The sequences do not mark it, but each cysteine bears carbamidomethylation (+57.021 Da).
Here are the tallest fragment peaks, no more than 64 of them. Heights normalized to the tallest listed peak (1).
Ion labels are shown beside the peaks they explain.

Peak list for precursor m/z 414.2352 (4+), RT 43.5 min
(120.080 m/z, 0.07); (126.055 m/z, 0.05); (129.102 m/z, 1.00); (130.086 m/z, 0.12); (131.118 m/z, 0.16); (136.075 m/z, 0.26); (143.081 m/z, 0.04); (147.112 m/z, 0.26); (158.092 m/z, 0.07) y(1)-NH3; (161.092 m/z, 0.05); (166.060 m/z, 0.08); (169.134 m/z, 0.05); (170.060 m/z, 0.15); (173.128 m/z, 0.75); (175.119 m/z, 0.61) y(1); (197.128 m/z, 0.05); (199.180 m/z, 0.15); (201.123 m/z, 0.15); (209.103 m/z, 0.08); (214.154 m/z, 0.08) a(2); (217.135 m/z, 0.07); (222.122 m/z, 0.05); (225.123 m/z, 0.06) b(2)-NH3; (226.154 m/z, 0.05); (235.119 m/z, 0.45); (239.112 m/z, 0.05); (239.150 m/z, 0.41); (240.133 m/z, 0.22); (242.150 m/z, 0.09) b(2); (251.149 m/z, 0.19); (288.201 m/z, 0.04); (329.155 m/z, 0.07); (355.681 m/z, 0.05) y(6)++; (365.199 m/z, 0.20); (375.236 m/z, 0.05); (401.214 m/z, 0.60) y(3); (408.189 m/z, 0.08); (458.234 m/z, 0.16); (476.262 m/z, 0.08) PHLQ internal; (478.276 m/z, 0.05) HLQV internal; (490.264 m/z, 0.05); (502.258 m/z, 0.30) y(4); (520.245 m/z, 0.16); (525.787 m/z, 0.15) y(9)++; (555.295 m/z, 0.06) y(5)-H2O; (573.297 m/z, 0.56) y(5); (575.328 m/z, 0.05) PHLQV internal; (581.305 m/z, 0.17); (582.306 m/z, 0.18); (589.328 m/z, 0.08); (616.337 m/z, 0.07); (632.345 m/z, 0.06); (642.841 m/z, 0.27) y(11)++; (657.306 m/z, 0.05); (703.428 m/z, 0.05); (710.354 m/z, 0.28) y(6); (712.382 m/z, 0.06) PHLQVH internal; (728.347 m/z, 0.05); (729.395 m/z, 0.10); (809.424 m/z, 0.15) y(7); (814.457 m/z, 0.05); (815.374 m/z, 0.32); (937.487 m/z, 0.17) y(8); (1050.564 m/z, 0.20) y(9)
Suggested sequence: IQKPHLQVHATPER
ID confidence: 99%
Modified residues: none
Calculated monoisotopic mass: 1652.9111 Da
Intensity explained: 36%
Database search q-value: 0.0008
Order not fixed by the main ion series: I1-Q2, P4-H5, P12-E13

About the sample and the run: Protein digestion was performed with trypsin. The measurements were made on Q Exactive Plus.